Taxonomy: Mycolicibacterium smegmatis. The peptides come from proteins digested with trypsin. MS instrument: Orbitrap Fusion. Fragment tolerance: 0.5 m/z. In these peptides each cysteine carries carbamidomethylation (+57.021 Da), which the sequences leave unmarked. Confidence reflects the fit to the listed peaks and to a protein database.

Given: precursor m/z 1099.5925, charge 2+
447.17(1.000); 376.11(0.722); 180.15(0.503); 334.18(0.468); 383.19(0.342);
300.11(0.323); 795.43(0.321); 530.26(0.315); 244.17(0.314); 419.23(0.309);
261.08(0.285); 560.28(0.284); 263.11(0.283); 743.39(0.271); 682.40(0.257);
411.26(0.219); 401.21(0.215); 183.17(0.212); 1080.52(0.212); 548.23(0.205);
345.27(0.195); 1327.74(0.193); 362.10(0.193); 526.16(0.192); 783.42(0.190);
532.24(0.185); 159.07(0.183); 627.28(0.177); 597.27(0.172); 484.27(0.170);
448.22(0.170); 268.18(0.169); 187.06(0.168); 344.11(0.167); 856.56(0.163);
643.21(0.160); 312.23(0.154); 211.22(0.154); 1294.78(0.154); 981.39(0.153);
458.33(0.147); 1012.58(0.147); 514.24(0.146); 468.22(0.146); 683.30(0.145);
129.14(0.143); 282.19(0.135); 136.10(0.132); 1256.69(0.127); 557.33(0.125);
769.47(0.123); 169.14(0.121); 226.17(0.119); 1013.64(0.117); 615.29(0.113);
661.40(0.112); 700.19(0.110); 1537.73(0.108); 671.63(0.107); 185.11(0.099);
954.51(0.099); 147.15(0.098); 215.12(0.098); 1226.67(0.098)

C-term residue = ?
K (lysine).

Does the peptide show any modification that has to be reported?
Yep: oxidation on M2.

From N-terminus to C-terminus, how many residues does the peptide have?
20 residues long.

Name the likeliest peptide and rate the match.
LM[+15.9949]DAITPLAEDGVIWVLTPK, 99%

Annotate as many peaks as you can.
129.14 y1-H2O+, 147.15 y1+, 159.07 immonium W, 226.17 y2-H2O+, 244.17 y2+, 261.08 b2+, 345.27 y3+, 376.11 b3+, 419.23 a4+, 447.17 b4+, 448.22 b4+ isotope, 458.33 y4+, 532.24 a5+, 557.33 y5+, 560.28 b5+, 643.21 b6-H2O+, 661.40 b6+, 743.39 y6+, 769.47 y14++, 856.56 y7+, 1012.58 y9+, 1013.64 y9+ isotope, 1256.69 y11+, 1327.74 y12+, 1537.73 y14+